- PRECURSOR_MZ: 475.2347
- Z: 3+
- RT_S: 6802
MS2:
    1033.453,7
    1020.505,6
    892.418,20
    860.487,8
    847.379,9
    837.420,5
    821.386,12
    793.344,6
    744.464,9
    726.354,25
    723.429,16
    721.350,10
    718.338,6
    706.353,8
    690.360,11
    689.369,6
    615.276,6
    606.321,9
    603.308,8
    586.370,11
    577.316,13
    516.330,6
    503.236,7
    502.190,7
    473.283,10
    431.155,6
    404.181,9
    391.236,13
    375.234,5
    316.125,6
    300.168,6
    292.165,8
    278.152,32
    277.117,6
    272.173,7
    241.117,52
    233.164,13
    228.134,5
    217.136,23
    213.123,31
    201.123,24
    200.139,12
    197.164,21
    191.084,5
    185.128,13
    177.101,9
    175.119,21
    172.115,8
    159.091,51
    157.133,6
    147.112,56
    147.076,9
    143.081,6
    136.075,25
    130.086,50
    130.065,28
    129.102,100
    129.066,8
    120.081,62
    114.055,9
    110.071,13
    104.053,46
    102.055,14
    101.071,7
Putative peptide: [+26.0157]-VDYKADEWLMK
Probability correct: 85%
Other contenders: anything else [15%]
PTMs: an acetaldehyde adduct on the N-terminus
Measured neutral mass: 1422.682 Da
Matched peaks:
  102.055 imm(E)
  104.053 imm(M)
  129.102 y1-H2O
  130.086 y1-NH3
  136.075 imm(Y)
  147.112 y1
  159.091 imm(W)
  200.139 KA internal
  213.123 a2
  241.117 b2
  272.173 WL-CO internal
  278.152 y2
  292.165 YK internal
  300.168 WL internal
  391.236 y3
  404.181 b3
  431.155 DEW internal
  502.190 ADEW internal
  577.316 y4
  603.308 b5
  706.353 y5
  718.338 b6
  821.386 y6
  847.379 b7
  892.418 y7
  1020.505 y8
  1033.453 b8

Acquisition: Material from Mus musculus was analysed. Experimental condition: material: whole brain lysate immunoprecipitate; treatment: control IgG IP; extract: gel plug in-gel tryptic digest. Proteins were subjected to digestion with trypsin. Mass spectrometer used: Q Exactive Plus.